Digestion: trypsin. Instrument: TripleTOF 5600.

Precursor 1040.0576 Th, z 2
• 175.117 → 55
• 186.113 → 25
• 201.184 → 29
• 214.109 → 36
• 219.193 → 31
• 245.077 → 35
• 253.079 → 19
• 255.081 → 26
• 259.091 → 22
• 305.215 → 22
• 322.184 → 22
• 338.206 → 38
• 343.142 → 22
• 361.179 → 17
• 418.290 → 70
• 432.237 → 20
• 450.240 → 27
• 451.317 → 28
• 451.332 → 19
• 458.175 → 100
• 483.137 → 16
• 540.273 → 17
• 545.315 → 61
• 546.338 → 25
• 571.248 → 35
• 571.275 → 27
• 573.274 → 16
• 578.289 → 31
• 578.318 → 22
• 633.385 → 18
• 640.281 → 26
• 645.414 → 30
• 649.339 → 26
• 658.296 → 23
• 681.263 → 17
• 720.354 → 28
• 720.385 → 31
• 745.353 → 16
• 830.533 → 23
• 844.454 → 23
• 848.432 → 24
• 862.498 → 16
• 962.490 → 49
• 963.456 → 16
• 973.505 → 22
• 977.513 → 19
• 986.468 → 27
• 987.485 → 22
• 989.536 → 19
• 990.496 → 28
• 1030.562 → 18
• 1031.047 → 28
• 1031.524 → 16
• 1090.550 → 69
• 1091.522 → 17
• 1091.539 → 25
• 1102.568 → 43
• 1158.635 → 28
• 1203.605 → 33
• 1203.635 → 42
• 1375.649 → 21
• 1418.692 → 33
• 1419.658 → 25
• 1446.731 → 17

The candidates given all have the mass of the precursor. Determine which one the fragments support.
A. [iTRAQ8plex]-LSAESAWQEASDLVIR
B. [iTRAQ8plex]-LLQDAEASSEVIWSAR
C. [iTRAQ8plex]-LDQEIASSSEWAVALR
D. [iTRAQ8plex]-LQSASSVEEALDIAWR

Candidate D. Match counts for b and y ions: 3 for A, 2 for B, 3 for C and 9 for D.

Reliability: 99%
Explained peaks: 418.290 -> b1; 545.315 -> y4; 175.117 -> y1; 1102.568 -> y9; 1031.047 -> precursor-H2O++; 844.454 -> y7; 973.505 -> y8; 432.237 -> y3; 633.385 -> b3; 1446.731 -> y13; 1031.524 -> precursor-NH3++